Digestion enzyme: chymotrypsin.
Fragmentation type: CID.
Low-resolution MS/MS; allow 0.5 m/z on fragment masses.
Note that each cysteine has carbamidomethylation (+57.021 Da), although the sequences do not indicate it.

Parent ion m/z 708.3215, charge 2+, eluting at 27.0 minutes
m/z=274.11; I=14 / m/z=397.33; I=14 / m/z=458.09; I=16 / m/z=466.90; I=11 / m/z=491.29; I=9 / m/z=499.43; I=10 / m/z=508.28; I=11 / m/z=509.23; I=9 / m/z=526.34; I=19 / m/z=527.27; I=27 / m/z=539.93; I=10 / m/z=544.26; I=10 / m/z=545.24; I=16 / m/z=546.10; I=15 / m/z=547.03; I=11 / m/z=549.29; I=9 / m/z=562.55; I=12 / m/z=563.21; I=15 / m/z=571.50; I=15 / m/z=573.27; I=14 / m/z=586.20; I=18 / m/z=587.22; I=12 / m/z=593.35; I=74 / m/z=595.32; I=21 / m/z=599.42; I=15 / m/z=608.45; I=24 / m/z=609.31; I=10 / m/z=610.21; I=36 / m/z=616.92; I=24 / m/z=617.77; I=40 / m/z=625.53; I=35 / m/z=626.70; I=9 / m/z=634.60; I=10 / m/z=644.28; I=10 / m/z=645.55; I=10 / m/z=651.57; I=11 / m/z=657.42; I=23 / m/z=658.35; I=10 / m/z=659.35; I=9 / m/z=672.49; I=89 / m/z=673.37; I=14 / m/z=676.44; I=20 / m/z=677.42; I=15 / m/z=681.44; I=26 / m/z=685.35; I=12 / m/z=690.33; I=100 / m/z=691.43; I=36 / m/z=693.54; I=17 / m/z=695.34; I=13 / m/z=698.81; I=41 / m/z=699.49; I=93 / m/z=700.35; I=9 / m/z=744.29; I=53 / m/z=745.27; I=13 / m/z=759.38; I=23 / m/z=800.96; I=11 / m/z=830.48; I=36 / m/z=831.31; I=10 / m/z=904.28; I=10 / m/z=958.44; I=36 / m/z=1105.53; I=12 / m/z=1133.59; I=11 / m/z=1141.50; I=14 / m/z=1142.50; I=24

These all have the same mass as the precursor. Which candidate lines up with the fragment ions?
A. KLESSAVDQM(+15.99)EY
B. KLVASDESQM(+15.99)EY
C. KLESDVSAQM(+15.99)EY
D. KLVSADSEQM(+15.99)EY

(C)
Matching the b and y ions to the spectrum gives 7 for A, 8 for B, 11 for C and 7 for D.

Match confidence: 99%
Assignments: y3 (458.09) | y4 (586.20) | y5 (657.42) | y6 (744.29) | b5 (573.27) | b6 (672.49) | b7 (759.38) | b8 (830.48) | b10 (1105.53) | b11^2 (617.77) | a5 (545.24) | y8 or b9 (958.44) | p-H2O^2 (699.49) | y5+i (658.35) | b6+i (673.37) | y6+i (745.27) | b8+i (831.31)